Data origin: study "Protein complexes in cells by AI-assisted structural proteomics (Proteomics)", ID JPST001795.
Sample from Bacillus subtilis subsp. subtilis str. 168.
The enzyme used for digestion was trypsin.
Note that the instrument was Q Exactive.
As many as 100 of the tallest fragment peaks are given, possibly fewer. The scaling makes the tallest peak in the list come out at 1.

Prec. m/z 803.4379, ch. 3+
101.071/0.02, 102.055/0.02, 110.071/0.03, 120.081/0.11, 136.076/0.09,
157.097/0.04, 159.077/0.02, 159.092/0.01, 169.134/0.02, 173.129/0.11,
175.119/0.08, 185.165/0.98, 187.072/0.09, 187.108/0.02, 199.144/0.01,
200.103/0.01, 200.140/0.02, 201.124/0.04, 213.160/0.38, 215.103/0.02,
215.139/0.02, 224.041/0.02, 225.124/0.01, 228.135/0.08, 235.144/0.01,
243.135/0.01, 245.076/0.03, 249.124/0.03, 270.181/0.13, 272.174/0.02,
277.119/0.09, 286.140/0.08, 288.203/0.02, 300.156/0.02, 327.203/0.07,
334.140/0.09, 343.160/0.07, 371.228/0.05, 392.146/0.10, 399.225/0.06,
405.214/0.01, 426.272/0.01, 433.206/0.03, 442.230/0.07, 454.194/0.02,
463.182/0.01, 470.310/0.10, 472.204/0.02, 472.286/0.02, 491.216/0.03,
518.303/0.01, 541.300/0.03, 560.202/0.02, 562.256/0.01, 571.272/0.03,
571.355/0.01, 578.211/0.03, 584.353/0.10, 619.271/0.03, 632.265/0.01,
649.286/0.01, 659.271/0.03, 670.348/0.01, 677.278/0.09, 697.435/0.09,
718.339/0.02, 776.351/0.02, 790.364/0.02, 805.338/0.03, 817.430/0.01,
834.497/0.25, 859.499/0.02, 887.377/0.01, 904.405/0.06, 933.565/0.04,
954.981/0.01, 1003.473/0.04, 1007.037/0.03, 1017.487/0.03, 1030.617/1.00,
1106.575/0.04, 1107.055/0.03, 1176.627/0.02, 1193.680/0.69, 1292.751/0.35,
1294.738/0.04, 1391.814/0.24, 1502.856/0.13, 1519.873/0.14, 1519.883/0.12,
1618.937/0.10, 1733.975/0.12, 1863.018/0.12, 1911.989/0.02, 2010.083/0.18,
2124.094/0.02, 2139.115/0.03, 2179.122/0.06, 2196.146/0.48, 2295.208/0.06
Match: IVGEFEDVQVVYPVHLNPVVR - confident, 99%
Precursor error: +0.8 ppm
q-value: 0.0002
Organism: Bacillus subtilis
Neutral mass: 2407.292 Da
Stretches of unproven order: P18-V20
Peak assignments: 175.119: y(1); 470.310: y(4); 584.353: y(5); 697.435: y(6); 834.497: y(7); 933.565: y(8); 1030.617: y(9); 1193.680: y(10); 1292.751: y(11); 1391.814: y(12); 1519.873: y(13); 1618.937: y(14); 1733.975: y(15); 1863.018: y(16); 2010.083: y(17); 2139.115: y(18); 2196.146: y(19); 2295.208: y(20); 213.160: b(2); 270.181: b(3); 399.225: b(4); 790.364: b(7); 1017.487: b(9); 1502.856: y(13)-NH3; 2179.122: y(19)-NH3; 185.165: a(2); 371.228: a(4); 157.097: int VG; 159.077: int GE-CO; 187.072: int GE; 187.108: int DV-CO; 199.144: int VV; 200.140: int VQ-CO; 215.103: int DV; 228.135: int VQ; 245.076: int ED; 249.124: int EF-CO; 277.119: int EF; 286.140: int VGE; 327.203: int VQV; 334.140: int GEF; 343.160: int DVQ; 392.146: int FED; 426.272: int VQVV; 433.206: int VGEF; 442.230: int DVQV; 463.182: int GEFE; 472.204: int EDVQ; 491.216: int FEDV; 101.071: Q immonium; 102.055: E immonium; 110.071: H immonium; 120.081: F immonium; 136.076: Y immonium